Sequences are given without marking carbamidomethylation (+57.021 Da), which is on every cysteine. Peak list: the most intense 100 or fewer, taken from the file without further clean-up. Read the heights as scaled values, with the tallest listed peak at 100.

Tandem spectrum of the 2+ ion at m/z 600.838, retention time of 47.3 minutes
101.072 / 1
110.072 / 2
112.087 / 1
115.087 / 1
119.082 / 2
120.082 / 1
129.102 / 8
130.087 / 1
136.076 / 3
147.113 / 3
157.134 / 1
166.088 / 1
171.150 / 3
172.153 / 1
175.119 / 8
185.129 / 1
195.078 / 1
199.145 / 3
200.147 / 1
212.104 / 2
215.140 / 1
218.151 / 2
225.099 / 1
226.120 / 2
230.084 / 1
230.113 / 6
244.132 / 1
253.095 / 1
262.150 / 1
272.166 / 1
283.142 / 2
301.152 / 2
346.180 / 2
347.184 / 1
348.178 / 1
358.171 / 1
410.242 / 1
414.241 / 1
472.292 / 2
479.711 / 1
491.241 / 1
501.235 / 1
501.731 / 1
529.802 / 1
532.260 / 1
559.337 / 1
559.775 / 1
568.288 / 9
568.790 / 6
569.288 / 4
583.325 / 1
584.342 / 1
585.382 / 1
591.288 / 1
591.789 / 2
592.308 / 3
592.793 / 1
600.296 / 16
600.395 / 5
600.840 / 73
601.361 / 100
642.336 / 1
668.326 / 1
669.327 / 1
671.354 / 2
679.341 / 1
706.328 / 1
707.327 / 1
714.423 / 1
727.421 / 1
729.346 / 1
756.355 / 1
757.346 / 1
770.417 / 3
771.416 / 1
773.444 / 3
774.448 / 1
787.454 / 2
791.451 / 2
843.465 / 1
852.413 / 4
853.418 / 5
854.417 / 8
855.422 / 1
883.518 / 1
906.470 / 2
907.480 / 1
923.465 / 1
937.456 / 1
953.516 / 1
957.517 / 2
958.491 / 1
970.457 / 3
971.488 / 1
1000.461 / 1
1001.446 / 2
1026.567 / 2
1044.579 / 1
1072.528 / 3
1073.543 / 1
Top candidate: AASAIVEEVRR (prob. 0.99)
PTMs: none
Monoisotopic mass: 1199.6622 Da
Backbone bonds with an ion: 6 of 10
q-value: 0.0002
Neutral mass: 1199.661 Da
Matched peaks: 600.840 = p^2, 175.119 = y1, 230.113 = b3, 770.417 = y6-NH3, 1026.567 = b10, 301.152 = b4, 787.454 = y6, 283.142 = b4-H2O, 212.104 = b3-H2O, 671.354 = y5-NH3, 642.336 = b7, 115.087 = a2, 771.416 = y6-NH3+i, 529.802 = y9^2, 883.518 = y7-NH3, 559.337 = y4, 112.087 = imm(R-NH3), 414.241 = b5

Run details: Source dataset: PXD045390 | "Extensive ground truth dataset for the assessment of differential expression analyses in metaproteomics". The protease used was trypsin. Mass spectrometer: Orbitrap Exploris 480. Fragmentation method: HCD.